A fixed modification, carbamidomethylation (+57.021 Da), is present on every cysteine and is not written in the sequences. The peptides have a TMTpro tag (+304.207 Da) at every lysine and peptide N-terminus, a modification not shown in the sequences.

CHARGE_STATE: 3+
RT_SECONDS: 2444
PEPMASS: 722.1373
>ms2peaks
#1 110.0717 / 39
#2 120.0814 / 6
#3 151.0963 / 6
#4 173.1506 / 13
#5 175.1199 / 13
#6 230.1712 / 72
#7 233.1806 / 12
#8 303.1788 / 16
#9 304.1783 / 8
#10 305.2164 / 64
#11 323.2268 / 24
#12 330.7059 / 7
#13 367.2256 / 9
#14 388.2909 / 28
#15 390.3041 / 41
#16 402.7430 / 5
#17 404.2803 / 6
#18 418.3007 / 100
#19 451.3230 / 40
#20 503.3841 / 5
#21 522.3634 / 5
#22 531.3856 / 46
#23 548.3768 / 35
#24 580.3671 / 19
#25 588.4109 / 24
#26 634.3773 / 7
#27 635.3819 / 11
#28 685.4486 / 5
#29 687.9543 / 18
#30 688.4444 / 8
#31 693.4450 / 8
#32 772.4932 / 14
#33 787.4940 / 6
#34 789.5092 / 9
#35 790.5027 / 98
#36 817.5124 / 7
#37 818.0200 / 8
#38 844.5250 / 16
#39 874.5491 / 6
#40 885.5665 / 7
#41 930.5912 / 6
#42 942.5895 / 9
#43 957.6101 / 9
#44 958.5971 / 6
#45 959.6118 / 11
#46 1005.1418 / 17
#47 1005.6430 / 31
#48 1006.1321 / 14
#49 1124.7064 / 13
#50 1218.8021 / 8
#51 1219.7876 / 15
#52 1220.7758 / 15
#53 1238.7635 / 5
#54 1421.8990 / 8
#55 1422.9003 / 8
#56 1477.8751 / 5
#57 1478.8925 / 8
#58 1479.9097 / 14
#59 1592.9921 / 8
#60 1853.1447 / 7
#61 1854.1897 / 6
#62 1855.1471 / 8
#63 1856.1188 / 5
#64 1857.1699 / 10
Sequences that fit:
#1 LIGPSLGKPLEK | 0.99
Formula: C82[13C]21H177N17[15N]6O25
Error: +4.1 ppm
Explained intensity: 47%
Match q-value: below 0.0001
Residues the ladder does not order: none
Interpreted peaks: 305.2164 -> tag ion; 390.3041 -> a1; 418.3007 -> b1; 451.3230 -> y1; 503.3841 -> a2; 531.3856 -> b2; 580.3671 -> y2; 588.4109 -> b3; 685.4486 -> b4; 687.9543 -> b8(2+); 688.4444 -> y7-NH3(2+); 693.4450 -> y3; 772.4932 -> b5; 790.5027 -> y4; 817.5124 -> y10(2+); 818.0200 -> y10(2+) M+1; 885.5665 -> b6; 942.5895 -> b7

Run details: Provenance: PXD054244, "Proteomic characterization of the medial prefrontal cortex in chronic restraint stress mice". Organism of origin: Mus musculus. Conditions of this sample: material: medial prefrontal cortex. The peptides come from proteins digested with trypsin. Recorded on Orbitrap Fusion Lumos.